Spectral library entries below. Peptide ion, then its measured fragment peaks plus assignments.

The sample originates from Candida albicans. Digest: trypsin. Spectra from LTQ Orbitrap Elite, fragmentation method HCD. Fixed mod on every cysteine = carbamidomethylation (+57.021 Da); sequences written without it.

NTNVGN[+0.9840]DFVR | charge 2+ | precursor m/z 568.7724
110.072:33 / 120.082:69 F immonium / 129.103:92 / 130.087:36
136.076:51 / 143.082:22 / 147.114:85 / 159.092:99
167.094:19 / 170.061:20 / 171.077:27 / 171.150:28
175.120:58 y_1 / 186.125:21 / 188.104:37 a_2 / 198.089:18 b_2-H2O
199.182:77 / 201.125:25 / 215.140:26 / 216.099:88 b_2
227.177:48 / 234.146:21 / 246.125:34 / 251.123:25
261.157:25 / 274.120:28 / 291.168:57 / 306.184:21
333.194:43 / 420.227:21 / 421.262:26 y_3 / 481.244:19
536.287:44 y_4 / 651.318:23 y_5 / 708.335:100 y_6 / 807.404:30 y_7
812.345:20 / 911.414:39 / 921.447:34 y_8 / 941.438:25
Confidence: 99%

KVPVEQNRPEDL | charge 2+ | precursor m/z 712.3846
101.108:3 a_1 / 110.072:3 / 129.103:100 / 132.959:3
136.077:3 / 169.135:32 internal-VP-CO / 175.120:4 / 183.150:9
197.130:16 internal-VP / 200.176:2 a_2 / 210.161:4 b_2-H2O / 211.146:3 b_2-NH3
228.172:10 b_2 / 326.173:7 internal-PVE / 341.220:5 / 368.231:3
454.231:2 internal-PVEQ / 473.228:5 y_4 / 533.255:7 / 542.260:3
590.294:3 y_10-NH3^2 / 598.803:41 y_10^2 / 629.330:2 y_5 / 633.262:3
648.336:3 y_11^2 / 681.297:2 / 702.307:2 / 702.804:2
715.418:2 / 724.378:4 internal-PVEQNR / 743.372:6 y_6 / 869.379:2
871.431:9 y_7 / 982.459:3 y_8-H2O / 1000.475:27 y_8 / 1065.501:6
1083.514:4 / 1099.545:11 y_9 / 1196.597:58 y_10 / 1295.666:3 y_11
Confidence: 99%